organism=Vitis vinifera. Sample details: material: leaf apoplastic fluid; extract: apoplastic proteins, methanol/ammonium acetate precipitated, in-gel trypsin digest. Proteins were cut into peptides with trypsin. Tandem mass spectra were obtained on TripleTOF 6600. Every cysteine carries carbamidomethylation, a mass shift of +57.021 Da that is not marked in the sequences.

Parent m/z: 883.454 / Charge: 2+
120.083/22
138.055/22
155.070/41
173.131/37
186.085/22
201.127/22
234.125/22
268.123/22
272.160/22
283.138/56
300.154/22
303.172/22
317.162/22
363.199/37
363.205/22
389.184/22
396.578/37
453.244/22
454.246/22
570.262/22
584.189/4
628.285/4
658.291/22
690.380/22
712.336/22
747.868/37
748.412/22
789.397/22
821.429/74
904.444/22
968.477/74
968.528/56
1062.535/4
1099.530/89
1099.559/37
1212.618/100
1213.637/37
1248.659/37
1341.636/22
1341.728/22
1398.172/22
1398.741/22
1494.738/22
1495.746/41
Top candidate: LGTPGQLMFMVLDTSR 0.90
Modified residues: none | Molecular formula: C77H128N20O23S2 | Monoisotopic mass: 1764.8903 Da | Explained intensity: 45% | Cleavages seen: 7 of 15 | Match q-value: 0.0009 | Observed mass: 1764.893 Da | Residues the ladder does not order: L1-T3, P4-Q6, V11-D13, T14-R16
Fragment ions: immonium F (120.083) | b3 (272.160) | internal PGQ (283.138) | y3 (363.199) | y6 (690.380) | y13++ (747.868) | y14-H2O++ (789.397) | y7 (821.429) | y8 (968.477) | y9 (1099.530) | y10 (1212.618) | y10 M+1 (1213.637) | y13 (1494.738)